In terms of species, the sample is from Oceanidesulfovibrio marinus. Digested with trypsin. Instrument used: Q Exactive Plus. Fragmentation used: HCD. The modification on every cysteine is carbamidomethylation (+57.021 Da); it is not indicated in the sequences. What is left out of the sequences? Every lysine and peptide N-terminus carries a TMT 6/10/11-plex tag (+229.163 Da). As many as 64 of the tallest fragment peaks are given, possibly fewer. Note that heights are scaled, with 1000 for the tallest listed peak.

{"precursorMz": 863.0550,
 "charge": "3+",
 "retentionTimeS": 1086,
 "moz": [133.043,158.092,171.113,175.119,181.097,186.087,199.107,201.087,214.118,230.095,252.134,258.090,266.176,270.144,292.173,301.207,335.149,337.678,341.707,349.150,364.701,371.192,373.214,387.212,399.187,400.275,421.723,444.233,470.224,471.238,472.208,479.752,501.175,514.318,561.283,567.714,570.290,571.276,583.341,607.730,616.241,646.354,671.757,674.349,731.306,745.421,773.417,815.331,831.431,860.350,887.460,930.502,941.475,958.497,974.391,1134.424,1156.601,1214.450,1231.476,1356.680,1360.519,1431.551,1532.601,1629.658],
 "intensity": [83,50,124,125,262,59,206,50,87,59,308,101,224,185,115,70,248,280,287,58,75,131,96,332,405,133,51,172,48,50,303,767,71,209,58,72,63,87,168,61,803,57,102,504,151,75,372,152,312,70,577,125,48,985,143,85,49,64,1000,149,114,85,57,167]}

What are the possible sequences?
- AVNCVNAPTAEPCNECVHCR (99%)

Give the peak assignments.
| m/z | ion |
|---|---|
| 175.119 | y1 |
| 335.149 | y2 |
| 472.208 | y3 |
| 571.276 | y4 |
| 731.306 | y5 |
| 860.350 | y6 |
| 974.391 | y7 |
| 1134.424 | y8 |
| 567.714 | y8²⁺ |
| 1231.476 | y9 |
| 616.241 | y9²⁺ |
| 1360.519 | y10 |
| 1431.551 | y11 |
| 1532.601 | y12 |
| 1629.658 | y13 |
| 815.331 | y13²⁺ |
| 301.207 | b1 |
| 400.275 | b2 |
| 514.318 | b3 |
| 674.349 | b4 |
| 773.417 | b5 |
| 887.460 | b6 |
| 958.497 | b7 |
| 1156.601 | b9 |
| 1356.680 | b11 |
| 158.092 | y1-NH3 |
| 1214.450 | y9-NH3 |
| 607.730 | y9-NH3²⁺ |
| 671.757 | y10-H2O²⁺ |
| 941.475 | b7-NH3 |
| 646.354 | a4 |
| 745.421 | a5 |
| 930.502 | a7 |
| 171.113 | int. PT-CO |
| 181.097 | int. PT-H2O |
| 186.087 | int. NA |
| 199.107 | int. PT |
| 201.087 | int. AE |
| 214.118 | int. VN |
| 230.095 | int. PC-CO |
| 252.134 | int. APT-H2O |
| 258.090 | int. PC |
| 270.144 | int. APT |
| 399.187 | int. PTAE |
| 501.175 | int. EPCN |
| 133.043 | imm. C(cam) |

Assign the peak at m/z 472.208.
m/z 472.208 is y3: the last 3 residues (HCR), charge 1+.